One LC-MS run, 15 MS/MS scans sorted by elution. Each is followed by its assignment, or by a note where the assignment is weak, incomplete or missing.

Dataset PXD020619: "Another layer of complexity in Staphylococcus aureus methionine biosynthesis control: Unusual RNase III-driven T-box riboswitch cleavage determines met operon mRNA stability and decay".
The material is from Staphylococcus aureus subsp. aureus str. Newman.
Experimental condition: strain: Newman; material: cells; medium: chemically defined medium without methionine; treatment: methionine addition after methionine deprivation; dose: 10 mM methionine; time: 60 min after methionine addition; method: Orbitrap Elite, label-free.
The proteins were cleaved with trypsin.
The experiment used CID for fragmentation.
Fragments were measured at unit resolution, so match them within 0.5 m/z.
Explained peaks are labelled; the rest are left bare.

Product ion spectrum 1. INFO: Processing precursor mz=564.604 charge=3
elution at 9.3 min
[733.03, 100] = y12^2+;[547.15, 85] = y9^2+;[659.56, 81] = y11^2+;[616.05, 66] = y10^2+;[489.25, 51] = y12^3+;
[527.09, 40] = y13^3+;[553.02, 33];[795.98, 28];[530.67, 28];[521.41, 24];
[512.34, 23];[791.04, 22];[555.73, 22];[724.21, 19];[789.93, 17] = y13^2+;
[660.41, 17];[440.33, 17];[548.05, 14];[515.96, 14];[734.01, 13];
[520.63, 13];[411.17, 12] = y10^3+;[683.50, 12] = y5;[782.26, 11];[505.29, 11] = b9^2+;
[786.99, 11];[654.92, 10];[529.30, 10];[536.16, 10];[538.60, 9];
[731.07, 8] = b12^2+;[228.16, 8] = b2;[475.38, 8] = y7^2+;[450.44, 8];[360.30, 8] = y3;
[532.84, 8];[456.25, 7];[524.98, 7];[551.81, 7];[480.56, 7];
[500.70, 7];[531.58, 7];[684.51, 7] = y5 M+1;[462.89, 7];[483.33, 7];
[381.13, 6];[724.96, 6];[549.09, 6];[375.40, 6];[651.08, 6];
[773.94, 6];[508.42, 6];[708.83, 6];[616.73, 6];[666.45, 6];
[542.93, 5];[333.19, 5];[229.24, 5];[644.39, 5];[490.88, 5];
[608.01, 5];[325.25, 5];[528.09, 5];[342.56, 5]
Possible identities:
#1 LNFSHGSHEEH(cam)KGR (confidence 50%)
#2 LNFSHGSHEE(cam)HKGR (confidence 10%)
#3 LNFSHGSHEEHK(cam)GR (confidence 10%)
These differ only in where the modification sits.

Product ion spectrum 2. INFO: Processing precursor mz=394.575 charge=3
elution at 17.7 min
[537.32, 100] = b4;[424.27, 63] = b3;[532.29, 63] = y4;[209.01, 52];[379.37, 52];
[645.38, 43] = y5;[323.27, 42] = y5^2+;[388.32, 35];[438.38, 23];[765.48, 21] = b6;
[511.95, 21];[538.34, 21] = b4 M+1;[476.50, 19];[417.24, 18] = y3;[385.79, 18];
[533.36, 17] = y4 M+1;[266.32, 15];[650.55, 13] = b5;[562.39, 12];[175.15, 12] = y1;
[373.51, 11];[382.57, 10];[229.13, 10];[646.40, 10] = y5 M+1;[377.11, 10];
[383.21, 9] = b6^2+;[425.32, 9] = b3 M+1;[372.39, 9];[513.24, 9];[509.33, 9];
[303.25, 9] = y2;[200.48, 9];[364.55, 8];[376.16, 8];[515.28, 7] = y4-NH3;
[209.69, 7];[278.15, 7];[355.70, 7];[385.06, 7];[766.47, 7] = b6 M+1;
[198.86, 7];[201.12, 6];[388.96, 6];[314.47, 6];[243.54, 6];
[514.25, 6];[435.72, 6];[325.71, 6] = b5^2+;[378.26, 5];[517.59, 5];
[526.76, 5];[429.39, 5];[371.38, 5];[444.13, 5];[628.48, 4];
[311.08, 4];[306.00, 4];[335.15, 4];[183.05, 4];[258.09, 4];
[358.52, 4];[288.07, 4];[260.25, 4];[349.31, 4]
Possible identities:
#1 (cam)-RPIILDNKR (confidence 50%)

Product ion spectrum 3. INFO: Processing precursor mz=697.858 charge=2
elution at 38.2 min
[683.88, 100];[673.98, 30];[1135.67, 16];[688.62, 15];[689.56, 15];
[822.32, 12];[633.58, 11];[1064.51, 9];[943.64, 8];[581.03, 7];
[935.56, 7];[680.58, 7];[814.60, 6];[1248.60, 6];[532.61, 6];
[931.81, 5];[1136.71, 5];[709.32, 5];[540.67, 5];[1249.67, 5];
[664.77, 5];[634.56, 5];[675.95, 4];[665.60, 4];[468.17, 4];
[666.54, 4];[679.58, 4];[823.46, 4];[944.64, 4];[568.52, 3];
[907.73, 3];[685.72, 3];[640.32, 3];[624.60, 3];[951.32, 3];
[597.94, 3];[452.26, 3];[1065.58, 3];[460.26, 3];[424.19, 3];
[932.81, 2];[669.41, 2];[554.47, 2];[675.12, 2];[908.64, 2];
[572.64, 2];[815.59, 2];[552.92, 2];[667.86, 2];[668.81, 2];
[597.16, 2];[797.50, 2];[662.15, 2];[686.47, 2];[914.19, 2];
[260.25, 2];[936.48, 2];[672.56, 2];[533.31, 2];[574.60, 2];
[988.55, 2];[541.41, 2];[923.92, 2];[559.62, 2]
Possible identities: unidentified

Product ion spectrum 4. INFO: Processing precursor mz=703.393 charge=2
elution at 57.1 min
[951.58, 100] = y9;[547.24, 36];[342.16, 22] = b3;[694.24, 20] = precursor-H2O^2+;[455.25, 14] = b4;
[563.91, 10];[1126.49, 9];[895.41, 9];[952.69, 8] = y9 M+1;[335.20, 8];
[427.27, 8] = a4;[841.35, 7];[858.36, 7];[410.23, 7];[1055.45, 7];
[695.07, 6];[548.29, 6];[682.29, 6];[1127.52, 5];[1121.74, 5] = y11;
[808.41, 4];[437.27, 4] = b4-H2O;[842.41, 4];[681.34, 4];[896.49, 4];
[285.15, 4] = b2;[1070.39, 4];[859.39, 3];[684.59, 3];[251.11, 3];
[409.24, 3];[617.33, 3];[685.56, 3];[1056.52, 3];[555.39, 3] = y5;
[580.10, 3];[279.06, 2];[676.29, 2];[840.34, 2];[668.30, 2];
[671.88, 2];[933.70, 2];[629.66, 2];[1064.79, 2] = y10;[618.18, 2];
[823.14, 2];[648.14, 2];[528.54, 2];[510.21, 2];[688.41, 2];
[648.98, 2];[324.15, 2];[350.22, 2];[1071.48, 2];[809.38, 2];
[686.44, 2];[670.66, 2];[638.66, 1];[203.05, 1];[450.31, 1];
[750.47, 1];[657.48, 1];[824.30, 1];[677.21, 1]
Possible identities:
#1 (cam)-INGIPAVEVHATK (confidence 85%)
Modifications: carbamidomethylation on the N-terminus | Elemental formula: C62H104N18O19 | Intensity explained: 47% | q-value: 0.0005 | Species: Staphylococcus aureus

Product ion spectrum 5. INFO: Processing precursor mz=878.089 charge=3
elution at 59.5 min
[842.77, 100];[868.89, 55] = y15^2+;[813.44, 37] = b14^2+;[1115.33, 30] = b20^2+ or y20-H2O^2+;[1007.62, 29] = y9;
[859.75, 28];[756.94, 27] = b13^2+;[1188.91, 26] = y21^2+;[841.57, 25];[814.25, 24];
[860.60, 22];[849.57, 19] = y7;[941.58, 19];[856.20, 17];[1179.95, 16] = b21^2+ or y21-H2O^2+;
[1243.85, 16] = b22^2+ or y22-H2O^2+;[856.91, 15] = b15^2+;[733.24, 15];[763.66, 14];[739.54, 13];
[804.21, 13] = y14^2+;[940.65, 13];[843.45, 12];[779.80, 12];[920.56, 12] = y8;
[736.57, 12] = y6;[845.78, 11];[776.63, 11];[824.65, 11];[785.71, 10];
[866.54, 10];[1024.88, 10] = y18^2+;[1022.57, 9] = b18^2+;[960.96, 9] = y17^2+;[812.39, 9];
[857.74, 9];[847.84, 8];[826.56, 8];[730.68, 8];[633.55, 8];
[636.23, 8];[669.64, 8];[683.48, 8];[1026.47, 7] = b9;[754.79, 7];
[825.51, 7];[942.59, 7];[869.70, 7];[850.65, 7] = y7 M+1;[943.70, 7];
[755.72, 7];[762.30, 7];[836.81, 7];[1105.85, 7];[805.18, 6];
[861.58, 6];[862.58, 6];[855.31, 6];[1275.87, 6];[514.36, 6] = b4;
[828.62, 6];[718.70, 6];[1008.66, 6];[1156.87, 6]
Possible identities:
#1 (cam)-AQEQAQAIEKDENISALM(ox)NAEQK (confidence 65%)

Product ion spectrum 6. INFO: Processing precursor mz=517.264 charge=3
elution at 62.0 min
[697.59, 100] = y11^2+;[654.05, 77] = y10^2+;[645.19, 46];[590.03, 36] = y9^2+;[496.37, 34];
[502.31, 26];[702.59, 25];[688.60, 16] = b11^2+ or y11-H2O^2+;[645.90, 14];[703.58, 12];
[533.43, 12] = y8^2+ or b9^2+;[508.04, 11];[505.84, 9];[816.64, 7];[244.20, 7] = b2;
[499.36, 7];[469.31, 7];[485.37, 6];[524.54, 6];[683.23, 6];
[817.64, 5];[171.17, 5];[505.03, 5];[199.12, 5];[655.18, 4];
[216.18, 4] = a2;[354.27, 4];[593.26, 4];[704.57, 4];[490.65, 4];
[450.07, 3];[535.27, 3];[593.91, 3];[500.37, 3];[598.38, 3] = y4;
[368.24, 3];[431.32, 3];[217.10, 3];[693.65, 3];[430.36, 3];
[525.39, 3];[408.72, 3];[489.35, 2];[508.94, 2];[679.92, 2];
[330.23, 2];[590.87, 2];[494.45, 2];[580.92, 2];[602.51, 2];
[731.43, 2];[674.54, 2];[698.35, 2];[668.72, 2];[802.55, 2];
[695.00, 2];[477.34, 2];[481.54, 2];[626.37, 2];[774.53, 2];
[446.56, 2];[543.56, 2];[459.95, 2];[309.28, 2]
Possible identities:
#1 (cam)-VSQIQSDHLFYR (confidence 85%)
Modifications: carbamidomethylation on the N-terminus | Elemental formula: C69H104N20O21 | Intensity explained: 43% | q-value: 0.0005 | Species: Staphylococcus aureus

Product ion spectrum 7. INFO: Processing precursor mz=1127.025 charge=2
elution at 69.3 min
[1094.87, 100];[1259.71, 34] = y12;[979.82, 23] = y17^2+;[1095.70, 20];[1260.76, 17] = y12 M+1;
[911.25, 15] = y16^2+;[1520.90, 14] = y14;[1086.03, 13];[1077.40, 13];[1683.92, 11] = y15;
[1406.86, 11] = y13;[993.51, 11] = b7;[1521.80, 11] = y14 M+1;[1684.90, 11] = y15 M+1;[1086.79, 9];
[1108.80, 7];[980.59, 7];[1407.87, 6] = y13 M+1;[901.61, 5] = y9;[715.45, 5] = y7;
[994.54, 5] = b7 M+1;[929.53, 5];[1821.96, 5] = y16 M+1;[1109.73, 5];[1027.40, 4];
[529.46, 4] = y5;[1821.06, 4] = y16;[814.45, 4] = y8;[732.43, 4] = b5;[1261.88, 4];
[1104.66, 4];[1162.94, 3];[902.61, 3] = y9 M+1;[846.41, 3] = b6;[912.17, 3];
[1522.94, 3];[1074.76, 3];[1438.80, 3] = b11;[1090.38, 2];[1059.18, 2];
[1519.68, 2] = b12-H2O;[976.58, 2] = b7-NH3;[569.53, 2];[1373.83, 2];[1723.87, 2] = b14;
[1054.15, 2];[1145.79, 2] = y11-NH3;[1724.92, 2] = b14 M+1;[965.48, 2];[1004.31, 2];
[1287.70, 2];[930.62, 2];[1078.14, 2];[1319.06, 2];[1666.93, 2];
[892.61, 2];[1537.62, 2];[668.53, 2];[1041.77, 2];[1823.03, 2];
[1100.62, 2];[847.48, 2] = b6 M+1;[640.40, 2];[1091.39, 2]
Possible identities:
#1 FM(ox)HHYNFPNFSVGETGPVR isolated at M+1 (confidence 95%)
Modifications: oxidation on M2 | Elemental formula: C103H142N28O28S | Intensity explained: 48% | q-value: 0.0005 | Species: Staphylococcus aureus

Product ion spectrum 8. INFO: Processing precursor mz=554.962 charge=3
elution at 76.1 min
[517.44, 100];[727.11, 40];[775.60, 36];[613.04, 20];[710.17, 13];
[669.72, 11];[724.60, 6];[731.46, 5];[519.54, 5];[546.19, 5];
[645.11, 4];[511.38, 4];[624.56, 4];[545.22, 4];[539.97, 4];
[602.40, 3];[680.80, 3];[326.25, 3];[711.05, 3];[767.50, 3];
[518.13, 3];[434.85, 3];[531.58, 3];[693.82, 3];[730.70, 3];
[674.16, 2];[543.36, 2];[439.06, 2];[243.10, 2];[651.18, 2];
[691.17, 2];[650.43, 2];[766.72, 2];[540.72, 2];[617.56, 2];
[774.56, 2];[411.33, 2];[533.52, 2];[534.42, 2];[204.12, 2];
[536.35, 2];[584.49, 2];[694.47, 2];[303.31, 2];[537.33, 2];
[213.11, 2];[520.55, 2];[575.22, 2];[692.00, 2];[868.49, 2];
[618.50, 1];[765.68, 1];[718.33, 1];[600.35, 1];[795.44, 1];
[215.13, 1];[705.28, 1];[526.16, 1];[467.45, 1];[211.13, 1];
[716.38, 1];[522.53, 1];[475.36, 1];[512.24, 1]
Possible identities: unidentified

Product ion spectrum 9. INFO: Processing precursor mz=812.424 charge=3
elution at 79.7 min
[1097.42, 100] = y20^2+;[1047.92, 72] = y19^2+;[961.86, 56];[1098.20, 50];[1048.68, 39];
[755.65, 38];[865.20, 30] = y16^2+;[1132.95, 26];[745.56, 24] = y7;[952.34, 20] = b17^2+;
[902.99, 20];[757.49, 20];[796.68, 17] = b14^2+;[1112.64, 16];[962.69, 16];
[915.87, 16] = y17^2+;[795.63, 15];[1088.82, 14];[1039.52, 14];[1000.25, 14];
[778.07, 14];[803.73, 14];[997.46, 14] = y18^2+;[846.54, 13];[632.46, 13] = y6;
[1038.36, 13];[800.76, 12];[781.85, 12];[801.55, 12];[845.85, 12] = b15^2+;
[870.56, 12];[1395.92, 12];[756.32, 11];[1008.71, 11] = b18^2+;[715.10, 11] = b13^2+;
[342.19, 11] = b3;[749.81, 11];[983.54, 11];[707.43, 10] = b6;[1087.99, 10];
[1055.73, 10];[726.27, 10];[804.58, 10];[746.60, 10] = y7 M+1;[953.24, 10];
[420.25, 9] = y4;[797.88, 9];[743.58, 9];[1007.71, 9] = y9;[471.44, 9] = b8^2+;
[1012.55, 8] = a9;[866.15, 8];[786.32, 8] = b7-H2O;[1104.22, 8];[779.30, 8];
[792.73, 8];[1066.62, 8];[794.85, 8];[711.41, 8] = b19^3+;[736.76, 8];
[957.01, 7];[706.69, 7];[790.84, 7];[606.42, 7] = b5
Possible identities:
#1 NKVTYTPHVDTGDYVIVIN(deam)ASK (confidence 90%)
Modifications: deamidation on N19 | Elemental formula: C109H171N27O36 | Intensity explained: 40% | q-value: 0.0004 | Species: Staphylococcus aureus

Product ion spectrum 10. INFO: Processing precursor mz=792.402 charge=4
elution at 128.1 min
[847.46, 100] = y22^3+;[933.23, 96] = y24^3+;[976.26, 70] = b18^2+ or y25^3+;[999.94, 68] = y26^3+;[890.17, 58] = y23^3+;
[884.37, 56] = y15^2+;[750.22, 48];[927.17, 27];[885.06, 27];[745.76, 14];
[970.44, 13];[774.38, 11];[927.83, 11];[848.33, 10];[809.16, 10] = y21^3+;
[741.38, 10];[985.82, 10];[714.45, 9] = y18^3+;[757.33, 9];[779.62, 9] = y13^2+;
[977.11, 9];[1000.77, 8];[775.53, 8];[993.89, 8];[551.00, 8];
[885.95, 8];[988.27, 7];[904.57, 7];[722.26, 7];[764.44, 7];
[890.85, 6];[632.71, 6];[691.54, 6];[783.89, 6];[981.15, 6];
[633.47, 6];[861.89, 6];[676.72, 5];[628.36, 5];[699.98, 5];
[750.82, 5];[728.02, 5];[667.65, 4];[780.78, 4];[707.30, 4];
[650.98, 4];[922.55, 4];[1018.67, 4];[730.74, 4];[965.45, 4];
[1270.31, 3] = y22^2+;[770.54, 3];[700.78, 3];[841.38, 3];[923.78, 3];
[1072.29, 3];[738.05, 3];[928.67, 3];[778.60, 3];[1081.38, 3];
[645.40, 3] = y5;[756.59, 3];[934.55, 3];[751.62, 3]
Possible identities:
#1 GLAEEQN(deam)GVQLMKPIDNLDNLLDRANER (confidence 45%)
#2 GLAEEQNGVQLMKPIDN(deam)LDNLLDRANER (confidence 10%)
#3 GLAEEQNGVQLMKPIDNLDN(deam)LLDRANER (confidence 10%)
#4 GLAEEQNGVQLMKPIDNLDNLLDRAN(deam)ER (confidence 10%)
These differ only in where the modification sits.

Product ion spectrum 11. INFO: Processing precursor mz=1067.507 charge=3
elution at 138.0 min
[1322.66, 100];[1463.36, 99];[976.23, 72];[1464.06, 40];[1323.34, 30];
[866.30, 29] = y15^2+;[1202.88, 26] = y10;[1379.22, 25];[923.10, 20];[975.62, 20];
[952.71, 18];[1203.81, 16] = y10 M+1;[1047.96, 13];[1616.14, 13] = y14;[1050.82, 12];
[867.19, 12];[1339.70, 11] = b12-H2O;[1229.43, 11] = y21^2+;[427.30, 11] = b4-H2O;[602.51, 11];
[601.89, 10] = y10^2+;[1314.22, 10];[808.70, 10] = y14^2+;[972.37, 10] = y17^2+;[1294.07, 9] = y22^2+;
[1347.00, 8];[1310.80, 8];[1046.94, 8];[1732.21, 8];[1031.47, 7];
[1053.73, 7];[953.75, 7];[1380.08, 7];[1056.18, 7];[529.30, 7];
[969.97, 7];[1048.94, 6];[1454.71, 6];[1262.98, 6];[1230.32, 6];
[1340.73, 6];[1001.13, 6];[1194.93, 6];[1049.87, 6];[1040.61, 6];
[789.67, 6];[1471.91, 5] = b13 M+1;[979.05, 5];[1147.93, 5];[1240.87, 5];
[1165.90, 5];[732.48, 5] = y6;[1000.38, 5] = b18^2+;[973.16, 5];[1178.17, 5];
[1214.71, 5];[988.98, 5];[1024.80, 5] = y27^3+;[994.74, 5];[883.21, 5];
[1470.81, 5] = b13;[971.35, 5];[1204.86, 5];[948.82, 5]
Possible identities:
#1 EM(ox)PALGEEEQQVIN(deam)GEQVPELMTHLFSK (confidence 50%)

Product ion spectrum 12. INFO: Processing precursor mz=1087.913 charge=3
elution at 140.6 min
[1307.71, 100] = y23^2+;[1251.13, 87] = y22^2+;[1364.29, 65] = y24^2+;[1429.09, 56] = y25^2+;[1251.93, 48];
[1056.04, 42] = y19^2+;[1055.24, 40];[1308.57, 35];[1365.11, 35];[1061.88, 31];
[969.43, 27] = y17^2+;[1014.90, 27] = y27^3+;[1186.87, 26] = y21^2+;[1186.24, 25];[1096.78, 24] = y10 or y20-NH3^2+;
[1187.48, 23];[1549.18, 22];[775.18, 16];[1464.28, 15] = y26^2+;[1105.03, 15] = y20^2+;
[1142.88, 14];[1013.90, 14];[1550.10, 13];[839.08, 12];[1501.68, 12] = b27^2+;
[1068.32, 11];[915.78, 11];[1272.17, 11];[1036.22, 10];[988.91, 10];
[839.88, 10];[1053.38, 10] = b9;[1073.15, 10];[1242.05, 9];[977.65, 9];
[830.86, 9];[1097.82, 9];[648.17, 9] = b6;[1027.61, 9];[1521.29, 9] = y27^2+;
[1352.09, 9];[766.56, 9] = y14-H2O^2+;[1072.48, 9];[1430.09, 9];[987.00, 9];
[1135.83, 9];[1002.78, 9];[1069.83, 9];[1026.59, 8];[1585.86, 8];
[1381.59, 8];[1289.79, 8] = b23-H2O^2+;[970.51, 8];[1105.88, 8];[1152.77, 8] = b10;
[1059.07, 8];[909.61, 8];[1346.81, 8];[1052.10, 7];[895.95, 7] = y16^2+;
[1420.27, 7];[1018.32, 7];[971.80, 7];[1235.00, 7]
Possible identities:
#1 GYNAEIIEYVGDFIKPIN(deam)KPVYAAYTALK (confidence 50%)

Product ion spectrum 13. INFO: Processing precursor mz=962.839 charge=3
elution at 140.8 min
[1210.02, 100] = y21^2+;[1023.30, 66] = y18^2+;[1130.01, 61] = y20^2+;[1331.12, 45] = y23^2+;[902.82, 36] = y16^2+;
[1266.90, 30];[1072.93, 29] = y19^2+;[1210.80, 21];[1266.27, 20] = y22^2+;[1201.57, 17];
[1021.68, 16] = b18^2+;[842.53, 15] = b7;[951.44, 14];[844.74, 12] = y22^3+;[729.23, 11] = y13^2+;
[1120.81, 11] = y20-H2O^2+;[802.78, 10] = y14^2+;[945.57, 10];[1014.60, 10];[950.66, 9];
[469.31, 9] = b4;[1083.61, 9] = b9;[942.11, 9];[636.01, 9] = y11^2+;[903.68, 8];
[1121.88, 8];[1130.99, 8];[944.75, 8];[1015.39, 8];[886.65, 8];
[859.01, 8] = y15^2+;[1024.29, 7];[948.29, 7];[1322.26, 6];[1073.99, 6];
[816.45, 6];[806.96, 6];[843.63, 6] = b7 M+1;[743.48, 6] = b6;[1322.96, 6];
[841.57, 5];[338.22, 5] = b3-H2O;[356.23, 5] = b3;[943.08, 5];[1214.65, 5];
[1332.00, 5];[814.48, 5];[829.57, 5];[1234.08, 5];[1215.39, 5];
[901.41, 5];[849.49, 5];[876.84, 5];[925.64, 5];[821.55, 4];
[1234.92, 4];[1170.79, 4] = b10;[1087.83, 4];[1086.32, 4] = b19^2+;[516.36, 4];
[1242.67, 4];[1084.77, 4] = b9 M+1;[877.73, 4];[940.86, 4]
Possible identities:
#1 (+26)-ISELC(cam)NVQISIFSVGPDREQTNLLK (confidence 85%)
Modifications: an acetaldehyde adduct on the N-terminus and carbamidomethylation on C5 | Intensity explained: 62% | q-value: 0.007 | Species: Staphylococcus aureus

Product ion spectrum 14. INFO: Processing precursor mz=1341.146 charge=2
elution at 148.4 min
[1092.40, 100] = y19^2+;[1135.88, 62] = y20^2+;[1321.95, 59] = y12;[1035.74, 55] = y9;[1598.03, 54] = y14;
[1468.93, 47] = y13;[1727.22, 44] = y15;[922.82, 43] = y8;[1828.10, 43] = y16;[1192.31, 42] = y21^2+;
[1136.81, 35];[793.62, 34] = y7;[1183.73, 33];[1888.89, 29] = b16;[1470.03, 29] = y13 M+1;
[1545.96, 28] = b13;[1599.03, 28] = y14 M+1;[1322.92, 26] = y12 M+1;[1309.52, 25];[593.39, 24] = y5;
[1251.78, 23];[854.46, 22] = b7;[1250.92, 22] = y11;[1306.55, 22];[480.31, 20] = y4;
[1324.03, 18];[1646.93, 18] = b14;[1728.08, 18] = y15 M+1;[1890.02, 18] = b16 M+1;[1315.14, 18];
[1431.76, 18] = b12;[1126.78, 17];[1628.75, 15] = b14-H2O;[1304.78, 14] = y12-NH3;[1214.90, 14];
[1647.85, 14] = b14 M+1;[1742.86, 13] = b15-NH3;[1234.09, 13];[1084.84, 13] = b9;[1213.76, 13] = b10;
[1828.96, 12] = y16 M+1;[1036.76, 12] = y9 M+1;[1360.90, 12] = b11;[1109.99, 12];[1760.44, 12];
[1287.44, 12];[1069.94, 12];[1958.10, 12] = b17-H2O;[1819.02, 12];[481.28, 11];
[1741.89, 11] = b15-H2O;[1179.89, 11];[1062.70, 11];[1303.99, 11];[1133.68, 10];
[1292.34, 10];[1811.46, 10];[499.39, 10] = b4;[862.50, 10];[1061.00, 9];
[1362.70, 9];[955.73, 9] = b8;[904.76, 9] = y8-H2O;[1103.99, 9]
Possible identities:
#1 (cam)-LQISPEETEEM(ox)ANTLESILDFAK (confidence 65%)

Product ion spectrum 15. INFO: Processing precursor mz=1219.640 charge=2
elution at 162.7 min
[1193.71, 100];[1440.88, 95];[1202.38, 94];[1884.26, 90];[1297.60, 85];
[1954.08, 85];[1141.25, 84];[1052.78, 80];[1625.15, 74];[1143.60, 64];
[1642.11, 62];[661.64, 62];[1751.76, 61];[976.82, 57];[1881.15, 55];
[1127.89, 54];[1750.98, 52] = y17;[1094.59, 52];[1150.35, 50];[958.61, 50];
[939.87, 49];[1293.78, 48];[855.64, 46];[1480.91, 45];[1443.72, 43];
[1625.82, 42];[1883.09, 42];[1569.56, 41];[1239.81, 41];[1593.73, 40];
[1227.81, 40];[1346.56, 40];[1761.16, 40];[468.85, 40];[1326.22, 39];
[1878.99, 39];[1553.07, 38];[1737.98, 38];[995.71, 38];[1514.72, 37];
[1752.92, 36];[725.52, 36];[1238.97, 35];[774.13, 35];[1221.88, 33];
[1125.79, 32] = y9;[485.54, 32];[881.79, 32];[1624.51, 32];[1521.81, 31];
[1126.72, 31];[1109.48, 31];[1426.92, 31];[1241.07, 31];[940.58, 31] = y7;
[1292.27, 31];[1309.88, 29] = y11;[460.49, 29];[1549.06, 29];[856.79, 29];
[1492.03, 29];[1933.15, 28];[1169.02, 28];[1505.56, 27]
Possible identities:
#1 QIIISMGAGANAALNAFDYIIRN isolated at M+2 (confidence 55%)